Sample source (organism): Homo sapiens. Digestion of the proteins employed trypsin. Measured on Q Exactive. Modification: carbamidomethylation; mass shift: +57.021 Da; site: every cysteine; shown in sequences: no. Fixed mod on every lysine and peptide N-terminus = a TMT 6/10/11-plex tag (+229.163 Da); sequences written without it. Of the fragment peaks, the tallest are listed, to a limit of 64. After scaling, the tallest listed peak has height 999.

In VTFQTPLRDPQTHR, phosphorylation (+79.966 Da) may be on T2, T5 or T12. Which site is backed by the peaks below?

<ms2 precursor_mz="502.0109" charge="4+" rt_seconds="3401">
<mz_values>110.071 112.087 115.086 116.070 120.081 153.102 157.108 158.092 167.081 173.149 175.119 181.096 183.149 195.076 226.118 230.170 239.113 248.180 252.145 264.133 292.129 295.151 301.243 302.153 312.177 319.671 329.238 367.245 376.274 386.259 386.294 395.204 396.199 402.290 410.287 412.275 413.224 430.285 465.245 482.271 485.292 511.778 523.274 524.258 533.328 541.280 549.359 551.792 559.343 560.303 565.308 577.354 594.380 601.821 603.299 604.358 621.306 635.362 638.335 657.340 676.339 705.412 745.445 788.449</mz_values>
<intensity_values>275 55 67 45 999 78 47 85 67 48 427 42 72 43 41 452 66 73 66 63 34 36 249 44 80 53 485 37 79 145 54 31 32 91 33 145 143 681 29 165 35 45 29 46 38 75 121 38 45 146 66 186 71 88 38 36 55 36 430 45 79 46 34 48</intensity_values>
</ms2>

T5 bears the modification, and the peptide is VTFQT[Phospho]PLRDPQTHR. Ion(s) b2 at 430.285, b3 at 577.354 and b4 at 705.412: match for T5, no match for T2. Take y3 at 413.224, y9++ at 560.303 and y5 at 638.335: this evidence fits T5 and not T12.

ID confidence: confident, 99%
Fragment matches: {"110.071": "H immonium", "112.087": "R-NH3 immonium", "120.081": "F immonium", "157.108": "y1-H2O", "158.092": "y1-NH3", "175.119": "y1", "181.096": "y4+++", "226.118": "int. PQ", "230.170": "tag ion", "239.113": "int. TH", "295.151": "y2-NH3", "301.243": "a1", "312.177": "y2", "319.671": "y5++", "329.238": "b1", "367.245": "int. PLR", "396.199": "y3-NH3", "402.290": "a2", "412.275": "b2-H2O", "413.224": "y3", "430.285": "b2", "482.271": "int. PLRD", "511.778": "y8++", "523.274": "y4-H2O", "524.258": "y4-NH3", "541.280": "y4", "549.359": "a3", "551.792": "y9-NH3++", "559.343": "b3-H2O", "560.303": "y9++", "577.354": "b3", "601.821": "y10-H3PO4++", "621.306": "y5-NH3", "635.362": "b9-H3PO4++", "638.335": "y5", "705.412": "b4", "788.449": "b5-H3PO4"}